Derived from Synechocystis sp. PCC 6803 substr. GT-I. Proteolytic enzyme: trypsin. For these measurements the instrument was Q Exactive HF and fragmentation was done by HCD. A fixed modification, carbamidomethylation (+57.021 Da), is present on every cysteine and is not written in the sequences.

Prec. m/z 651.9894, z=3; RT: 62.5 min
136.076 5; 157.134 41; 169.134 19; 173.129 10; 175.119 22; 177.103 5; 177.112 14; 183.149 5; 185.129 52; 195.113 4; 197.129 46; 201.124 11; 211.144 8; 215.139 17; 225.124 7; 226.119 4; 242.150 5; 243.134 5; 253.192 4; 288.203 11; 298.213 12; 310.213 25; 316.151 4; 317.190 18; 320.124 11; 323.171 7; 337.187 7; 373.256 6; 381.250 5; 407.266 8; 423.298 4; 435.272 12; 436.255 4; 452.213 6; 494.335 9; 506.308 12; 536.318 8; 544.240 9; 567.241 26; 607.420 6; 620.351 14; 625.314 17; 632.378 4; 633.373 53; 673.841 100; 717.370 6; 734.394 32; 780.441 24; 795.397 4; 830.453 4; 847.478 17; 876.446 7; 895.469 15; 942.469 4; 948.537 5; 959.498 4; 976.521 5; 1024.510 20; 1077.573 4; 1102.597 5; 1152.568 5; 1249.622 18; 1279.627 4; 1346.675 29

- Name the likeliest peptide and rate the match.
  ELGFDLSDTELNNAFIR
Chance of being right: 0.99

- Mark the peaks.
  175.119 y1, 215.139 a2, 225.124 b2-H2O, 243.134 b2, 288.203 y2, 316.151 internal DLS, 320.124 internal GFD, 435.272 y3, 506.308 y4, 544.240 b5-H2O, 620.351 y5, 717.370 y6-NH3, 734.394 y6, 830.453 y7-NH3, 847.478 y7, 959.498 y8-NH3, 976.521 y8, 1077.573 y9, 1279.627 y11
Probable second peptide in the scan: AIIPVLPPQEDFPYVVR [z=3] - 185.129 b2, 298.213 b3, 373.256 y3, 494.335 b5, 536.318 y4, 607.420 b6, 633.373 y5, 780.441 y6, 895.469 y7, 1024.510 y8, 1152.568 y9, 1249.622 y10, 1346.675 y11